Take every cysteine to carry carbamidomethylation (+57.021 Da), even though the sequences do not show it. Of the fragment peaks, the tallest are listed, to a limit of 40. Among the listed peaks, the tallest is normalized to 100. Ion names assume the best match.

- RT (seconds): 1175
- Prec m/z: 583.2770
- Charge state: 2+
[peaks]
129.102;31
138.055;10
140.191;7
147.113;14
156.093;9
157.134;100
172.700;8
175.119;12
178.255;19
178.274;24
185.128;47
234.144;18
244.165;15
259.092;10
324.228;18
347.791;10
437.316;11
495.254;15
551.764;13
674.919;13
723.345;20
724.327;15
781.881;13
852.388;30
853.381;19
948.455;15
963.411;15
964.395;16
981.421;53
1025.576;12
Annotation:
147.113 y(1) +K
234.144 y(2) +S
495.254 y(4) +NF
723.345 y(6) +NN
852.388 y(7) +E
981.421 y(8) +E
185.128 b(2) +AI
129.102 y(1)-H2O
963.411 y(8)-H2O
964.395 y(8)-NH3
157.134 a(2)
259.092 int(EE)
What it could be:
* AIEENNNFSK - 0.85
* ALEENNNFSK - 0.15
The sequence fits with Ile and with Leu.
Modifications: none | Elemental formula: C49H76N14O19 | Explained intensity: 60% | Backbone bonds with an ion: 6 of 9 | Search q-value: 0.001 | Residues whose order the peaks leave open: A1-I2, N7-F8

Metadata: Biological source: Mus musculus. Enzyme used for proteolysis: trypsin. Acquired on Orbitrap Fusion Lumos with HCD.